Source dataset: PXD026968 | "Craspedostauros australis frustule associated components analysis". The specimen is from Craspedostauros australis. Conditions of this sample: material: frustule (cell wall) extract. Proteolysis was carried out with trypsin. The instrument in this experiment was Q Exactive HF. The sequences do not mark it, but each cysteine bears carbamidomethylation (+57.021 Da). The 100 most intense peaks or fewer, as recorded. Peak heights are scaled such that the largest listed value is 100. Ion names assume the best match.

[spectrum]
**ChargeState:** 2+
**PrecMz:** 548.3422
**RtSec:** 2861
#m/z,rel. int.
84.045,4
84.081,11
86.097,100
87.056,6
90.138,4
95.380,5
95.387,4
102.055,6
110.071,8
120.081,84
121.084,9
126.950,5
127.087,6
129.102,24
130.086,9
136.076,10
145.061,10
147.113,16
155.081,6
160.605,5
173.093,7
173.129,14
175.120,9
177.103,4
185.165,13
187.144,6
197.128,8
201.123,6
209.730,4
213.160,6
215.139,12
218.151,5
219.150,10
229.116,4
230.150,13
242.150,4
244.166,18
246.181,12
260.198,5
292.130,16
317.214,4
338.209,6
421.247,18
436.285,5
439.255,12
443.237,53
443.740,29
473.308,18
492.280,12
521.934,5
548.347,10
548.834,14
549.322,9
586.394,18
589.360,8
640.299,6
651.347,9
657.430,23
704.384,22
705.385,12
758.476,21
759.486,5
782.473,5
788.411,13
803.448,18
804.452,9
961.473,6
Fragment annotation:
147.11,y1
244.17,y2
473.31,y4
586.39,y5
657.43,y6
758.48,y7
436.29,y8++
338.21,b3
439.26,b4
129.10,y1-H2O
130.09,y1-NH3
421.25,b4-H2O
492.28,b5-H2O
84.05,a1
197.13,a2
548.35,precursor++
84.08,imm(K-NH3)
86.10,imm(L/I)
Interpretation: (-17.03)-QILTAITKPK
ID confidence: 0.99
Modifications: cyclisation to pyroglutamate on the N-terminus
Calculated mass: 1094.6699 Da
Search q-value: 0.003
Source protein: ABC transporter domain-containing protein (CAUS1442_LOCUS6980, A0A7R9WTB6)
Protein positions: 115-124
Residues whose order the peaks leave open: Q1-I2, T7-K8